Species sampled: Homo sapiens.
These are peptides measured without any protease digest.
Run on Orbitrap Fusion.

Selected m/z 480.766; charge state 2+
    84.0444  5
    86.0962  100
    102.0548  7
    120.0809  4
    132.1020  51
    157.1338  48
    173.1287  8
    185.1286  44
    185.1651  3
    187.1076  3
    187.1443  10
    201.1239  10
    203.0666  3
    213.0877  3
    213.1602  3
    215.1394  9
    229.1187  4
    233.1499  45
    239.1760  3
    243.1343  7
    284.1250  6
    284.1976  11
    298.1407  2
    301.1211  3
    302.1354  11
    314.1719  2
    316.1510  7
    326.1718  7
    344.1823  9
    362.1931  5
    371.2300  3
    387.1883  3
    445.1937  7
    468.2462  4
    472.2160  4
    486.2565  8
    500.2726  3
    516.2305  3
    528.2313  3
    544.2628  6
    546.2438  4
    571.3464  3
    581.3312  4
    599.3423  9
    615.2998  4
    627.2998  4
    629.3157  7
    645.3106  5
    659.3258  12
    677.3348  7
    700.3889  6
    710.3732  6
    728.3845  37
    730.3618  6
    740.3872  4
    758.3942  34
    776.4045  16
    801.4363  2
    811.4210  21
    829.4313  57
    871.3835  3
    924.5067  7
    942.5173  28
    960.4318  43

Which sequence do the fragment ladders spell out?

The 2+ precursor ion, m/z 480.766, has neutral mass 959.517 Da.

Reading from the C-terminal end, the y series starts at water plus a proton (19.018):
y1 132.1020: +113.0842 = L/I
y2 233.1499: +101.0479 = T
y3 362.1931: +129.0432 = E
y(n) 677.3348: +315.1417 = perhaps E + W (order unknown)
y(n) 776.4045: +99.0697 = V
Whole peptide (MH+) minus the last y ion: 184.12 = perhaps A + L/I (order unknown)

b-ion ladder, read starting at the N-terminus, from a single proton (1.007):
b2 185.1286: +184.1213 = perhaps A + L/I (order unknown)
b3 284.1976: +99.0690 = V
b4 371.2300: +87.0324 = S
b5 486.2565: +115.0265 = D
b6 599.3423: +113.0858 = L/I
b7 728.3845: +129.0422 = E
b8 829.4313: +101.0468 = T
Final b -> MH+ less water: 113.08 = L/I

Combined: <184.1213>VSDLETL. These steps give only the mass of each gap. Leu and Ile weigh the same, so both are written L.

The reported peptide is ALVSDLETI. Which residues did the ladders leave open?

Gap 184.1213 -> AL (184.121)
Peptide mass: 959.518 Da (calculated).

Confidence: high, 99%
Ion assignments: 86.0962 (L/I immonium), 829.4313 (b8), 132.1020 (y1), 157.1338 (a2), 233.1499 (y2), 185.1286 (b2), 728.3845 (b7), 758.3942 (y7-H2O), 811.4210 (b8-H2O), 776.4045 (y7), 659.3258 (y6-H2O), 302.1354 (int. VSD), 284.1976 (b3), 201.1239 (int. DL-CO), 599.3423 (b6), 344.1823 (y3-H2O), 215.1394 (y2-H2O), 486.2565 (b5), 243.1343 (int. LE), 102.0548 (E immonium), 677.3348 (y6), 445.1937 (int. SDLE), 316.1510 (int. SDL), 284.1250 (int. VSD-H2O), 710.3732 (b7-H2O), 700.3889 (a7), 362.1931 (y3), 84.0444 (E-H2O immonium), 229.1187 (int. DL), 468.2462 (b5-H2O), 581.3312 (b6-H2O), 203.0666 (int. SD), 371.2300 (b4), 187.1076 (int. VS), 185.1651 (int. LV-CO), 213.1602 (int. LV), 571.3464 (a6), 801.4363 (a8), 298.1407 (int. SDL-H2O)